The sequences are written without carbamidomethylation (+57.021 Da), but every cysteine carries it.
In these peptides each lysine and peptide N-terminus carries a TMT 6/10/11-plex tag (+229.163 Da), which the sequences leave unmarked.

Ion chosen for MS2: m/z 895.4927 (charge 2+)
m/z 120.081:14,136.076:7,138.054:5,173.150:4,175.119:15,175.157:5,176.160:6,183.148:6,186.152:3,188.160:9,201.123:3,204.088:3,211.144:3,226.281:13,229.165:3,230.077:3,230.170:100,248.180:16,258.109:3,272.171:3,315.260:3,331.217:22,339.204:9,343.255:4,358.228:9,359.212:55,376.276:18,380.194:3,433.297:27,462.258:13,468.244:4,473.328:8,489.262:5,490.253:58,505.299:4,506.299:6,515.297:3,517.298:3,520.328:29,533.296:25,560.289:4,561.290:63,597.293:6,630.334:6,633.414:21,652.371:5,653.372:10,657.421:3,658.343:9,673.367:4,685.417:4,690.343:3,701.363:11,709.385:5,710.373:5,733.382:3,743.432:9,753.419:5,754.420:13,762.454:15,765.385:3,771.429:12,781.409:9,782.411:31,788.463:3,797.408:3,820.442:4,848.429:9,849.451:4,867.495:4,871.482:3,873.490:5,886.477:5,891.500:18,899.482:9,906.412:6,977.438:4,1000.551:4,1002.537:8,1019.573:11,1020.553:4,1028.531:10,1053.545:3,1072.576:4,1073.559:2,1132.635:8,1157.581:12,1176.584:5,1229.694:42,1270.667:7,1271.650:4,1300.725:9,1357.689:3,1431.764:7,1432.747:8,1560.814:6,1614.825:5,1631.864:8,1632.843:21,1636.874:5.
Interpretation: EMAPLQEELSGK
ID confidence: 99%
Other candidates: -
Mods: only the fixed ones | Calculated mass: 1788.9697 Da | Precursor error: +0.6 ppm | Protein: FYVE and coiled-coil domain-containing protein 1 (FYCO1, Q9BQS8) | Precursor neutral mass: 1788.971 Da | Order not shown by the fragments: none
Peak identities: PL-CO internal = 183.148, LS internal = 201.123, PL internal = 211.144, whole tag = 230.170, QE internal = 258.109, a1 = 331.217, PLQ internal = 339.204, b1 = 359.212, y1 = 376.276, y2 = 433.297, a2 = 462.258, PLQE internal = 468.244, b2 = 490.253, y3 = 520.328, a3 = 533.296, b3 = 561.290, y4 = 633.414, b4 = 658.343, PLQEEL internal = 710.373, a5 = 743.432, b5-H2O = 753.419, y5 = 762.454, b5 = 771.429, y6-H2O = 873.490, precursor-H2O^2+ = 886.477, y6 = 891.500, b6 = 899.482, y7-NH3 = 1002.537, b7 = 1028.531, y8 = 1132.635, b8 = 1157.581, y9 = 1229.694, b9 = 1270.667, y10 = 1300.725, b10 = 1357.689, y11 = 1431.764

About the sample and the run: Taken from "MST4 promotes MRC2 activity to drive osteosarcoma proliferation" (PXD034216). Species: Homo sapiens. Cleaved with trypsin. Setup: Orbitrap Fusion, HCD.